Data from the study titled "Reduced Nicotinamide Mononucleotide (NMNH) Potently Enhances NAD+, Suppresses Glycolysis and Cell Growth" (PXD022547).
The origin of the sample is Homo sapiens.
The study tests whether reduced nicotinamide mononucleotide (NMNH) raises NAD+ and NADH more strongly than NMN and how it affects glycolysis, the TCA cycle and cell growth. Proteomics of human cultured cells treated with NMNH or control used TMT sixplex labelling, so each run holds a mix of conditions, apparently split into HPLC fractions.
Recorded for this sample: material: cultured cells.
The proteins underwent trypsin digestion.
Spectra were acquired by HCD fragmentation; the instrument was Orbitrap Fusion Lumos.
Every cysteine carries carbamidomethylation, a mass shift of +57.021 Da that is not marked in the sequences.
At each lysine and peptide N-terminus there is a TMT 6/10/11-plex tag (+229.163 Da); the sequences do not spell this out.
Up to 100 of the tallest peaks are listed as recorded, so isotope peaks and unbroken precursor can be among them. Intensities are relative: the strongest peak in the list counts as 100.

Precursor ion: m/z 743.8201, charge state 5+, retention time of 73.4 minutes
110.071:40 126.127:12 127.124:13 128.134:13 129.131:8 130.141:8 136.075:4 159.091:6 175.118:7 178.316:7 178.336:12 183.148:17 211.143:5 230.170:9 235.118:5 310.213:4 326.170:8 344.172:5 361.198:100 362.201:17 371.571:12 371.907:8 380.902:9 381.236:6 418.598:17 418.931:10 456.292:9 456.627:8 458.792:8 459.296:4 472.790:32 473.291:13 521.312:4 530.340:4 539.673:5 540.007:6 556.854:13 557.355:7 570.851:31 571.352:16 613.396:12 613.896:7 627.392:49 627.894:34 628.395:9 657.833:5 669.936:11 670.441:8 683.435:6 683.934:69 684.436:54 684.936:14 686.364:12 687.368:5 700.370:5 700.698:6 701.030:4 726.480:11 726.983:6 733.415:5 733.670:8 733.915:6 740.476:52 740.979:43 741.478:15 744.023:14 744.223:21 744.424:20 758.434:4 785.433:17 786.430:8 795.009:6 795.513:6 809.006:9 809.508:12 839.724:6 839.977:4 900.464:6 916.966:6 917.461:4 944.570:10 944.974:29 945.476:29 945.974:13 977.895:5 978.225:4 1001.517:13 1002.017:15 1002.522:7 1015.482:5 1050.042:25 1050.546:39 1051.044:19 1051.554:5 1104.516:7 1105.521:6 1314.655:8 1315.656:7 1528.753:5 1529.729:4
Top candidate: GYKHPVLLLHPLGGWTKDDDVPLDWR
How sure: very strong, 99%
Not ruled out: -
Calculated mass: 3714.0655 Da
Mass error: -0.4 ppm
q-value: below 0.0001
Protein: Bifunctional 3'-phosphoadenosine 5'-phosphosulfate synthase 2 (PAPSS2, O95340)
Residues: 433-458
Protein's organism: Homo sapiens
Observed mass: 3714.064 Da
Stretches of unproven order: G1-H4, G13-D18, P22-D24
Fragment ions: 110.071 is Imm-H, 126.127 is reporter ion, 127.124 is reporter ion, 128.134 is reporter ion, 129.131 is reporter ion, 130.141 is reporter ion, 136.075 is Imm-Y, 159.091 is Imm-W, 175.118 is y1+, 183.148 is internal PL-CO, 211.143 is internal PL, 230.170 is intact tag, 235.118 is internal HP, 310.213 is internal PVL, 326.170 is internal PLD, 344.172 is y2-NH3+, 361.198 is y2+, 362.201 is y2+ isotope, 380.902 is b6+++, 381.236 is b6+++ isotope, 418.598 is b7+++, 418.931 is b7+++ isotope, 456.292 is b8+++, 456.627 is b8+++ isotope, 472.790 is b4++, 473.291 is internal KD, 521.312 is b5++, 539.673 is b10+++, 540.007 is b10+++ isotope, 570.851 is b6++, 571.352 is b6++ isotope, 627.392 is b7++, 627.894 is b7++ isotope, 628.395 is b7++ 2nd isotope, 683.934 is b8++, 684.436 is b8++ isotope, 684.936 is b8++ 2nd isotope, 686.364 is y5+, 687.368 is y5+ isotope, 700.370 is y16+++, 700.698 is y16+++ isotope, 701.030 is y16+++ 2nd isotope, 740.476 is b9++, 740.979 is b9++ isotope, 741.478 is b9++ 2nd isotope, 785.433 is y6+, 786.430 is y6+ isotope, 809.006 is b10++, 809.508 is b10++ isotope, 900.464 is y7+, 944.570 is b4+, 944.974 is y14++, 945.476 is y14++ isotope, 945.974 is y14++ 2nd isotope, 1001.517 is y15++, 1002.017 is y15++ isotope, 1002.522 is y15++ 2nd isotope, 1015.482 is y8+, 1050.042 is y16++, 1050.546 is y16++ isotope, 1051.044 is y16++ 2nd isotope, 1051.554 is y16++ 3rd isotope